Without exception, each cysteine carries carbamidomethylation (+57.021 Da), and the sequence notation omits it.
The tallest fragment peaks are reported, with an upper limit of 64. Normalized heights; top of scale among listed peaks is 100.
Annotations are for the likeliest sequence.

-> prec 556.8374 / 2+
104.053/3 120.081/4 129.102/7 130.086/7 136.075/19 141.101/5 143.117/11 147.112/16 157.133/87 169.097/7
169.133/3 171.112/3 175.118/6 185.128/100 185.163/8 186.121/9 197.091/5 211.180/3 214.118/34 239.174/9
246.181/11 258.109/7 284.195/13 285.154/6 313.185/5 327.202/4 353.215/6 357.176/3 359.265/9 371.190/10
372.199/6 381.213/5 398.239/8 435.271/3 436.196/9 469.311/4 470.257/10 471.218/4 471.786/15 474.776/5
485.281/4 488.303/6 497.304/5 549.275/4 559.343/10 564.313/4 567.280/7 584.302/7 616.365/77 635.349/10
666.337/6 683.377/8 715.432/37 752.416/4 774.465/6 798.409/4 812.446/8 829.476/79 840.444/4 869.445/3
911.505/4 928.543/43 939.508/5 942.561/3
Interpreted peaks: 147.112 y1, 246.181 y2, 359.265 y3, 488.303 y4, 559.343 y5, 616.365 y6, 715.432 y7, 829.476 y8, 928.543 y9, 185.128 b2, 284.195 b3, 398.239 b4, 497.304 b5, 129.102 y1-H2O, 130.086 y1-NH3, 812.446 y8-NH3, 381.213 b4-NH3, 157.133 a2, 469.311 a5, 186.121 int. VN-CO, 214.118 int. VN, 258.109 int. GAE, 313.185 int. VNV, 327.202 int. LVN, 357.176 int. VGAE, 371.190 int. GAEL
Putative peptide: ALVNVGAELVK
Reliability: very high, 99%
Elemental formula: C50H89N13O15; Monoisotopic mass: 1111.6601 Da; Matched intensity: 72%; Cleavages seen: 9 of 10; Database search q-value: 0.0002; Observed mass: 1111.660 Da; Residues whose order the peaks leave open: A1-L2

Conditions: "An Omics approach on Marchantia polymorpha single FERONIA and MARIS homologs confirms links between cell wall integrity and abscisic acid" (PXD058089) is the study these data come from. Biological source: Marchantia polymorpha. Sample conditions: run type: fraction series; material: thallus with rhizoids; pooled conditions: Tak-1, Tak-2, Mpfer-1, Mpmri-1; extract: strong cation exchange fractionation; fraction: SCX fraction 5. Proteins were proteolysed with trypsin. Mass spectrometer Q Exactive Plus, fragmentation HCD.